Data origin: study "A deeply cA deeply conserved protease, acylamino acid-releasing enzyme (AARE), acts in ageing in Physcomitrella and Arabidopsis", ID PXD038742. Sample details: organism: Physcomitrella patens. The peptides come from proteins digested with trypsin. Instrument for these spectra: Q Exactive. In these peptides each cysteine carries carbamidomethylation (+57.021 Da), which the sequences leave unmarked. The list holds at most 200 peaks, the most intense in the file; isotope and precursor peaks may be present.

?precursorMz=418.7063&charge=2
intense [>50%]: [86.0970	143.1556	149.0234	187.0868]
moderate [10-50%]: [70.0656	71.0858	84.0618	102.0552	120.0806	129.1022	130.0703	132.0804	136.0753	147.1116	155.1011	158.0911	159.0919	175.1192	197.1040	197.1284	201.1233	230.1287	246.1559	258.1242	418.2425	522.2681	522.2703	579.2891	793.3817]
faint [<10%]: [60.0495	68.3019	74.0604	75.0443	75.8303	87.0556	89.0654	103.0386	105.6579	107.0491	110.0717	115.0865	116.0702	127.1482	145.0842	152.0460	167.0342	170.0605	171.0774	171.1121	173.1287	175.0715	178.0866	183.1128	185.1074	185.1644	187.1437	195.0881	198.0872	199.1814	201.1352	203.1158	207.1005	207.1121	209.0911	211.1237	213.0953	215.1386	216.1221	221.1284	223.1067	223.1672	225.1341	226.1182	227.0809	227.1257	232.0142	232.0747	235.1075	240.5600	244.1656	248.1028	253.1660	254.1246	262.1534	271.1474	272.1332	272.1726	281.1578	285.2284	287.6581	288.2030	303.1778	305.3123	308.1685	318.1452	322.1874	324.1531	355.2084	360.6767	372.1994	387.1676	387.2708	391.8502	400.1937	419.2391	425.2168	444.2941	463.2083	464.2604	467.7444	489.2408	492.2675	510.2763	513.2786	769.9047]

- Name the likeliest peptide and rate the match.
  AWGPYSR (confidence 95%)

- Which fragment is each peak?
  Imm-P (70.0656) | Imm-Y (136.0753) | y1-17 (158.0911) | Imm-W (159.0919) | y1 (175.1192) | a2 (230.1287) | b2 (258.1242) | y2 (262.1534) | GPY internal (318.1452) | y3 (425.2168) | y4 (522.2681) | y5 (579.2891)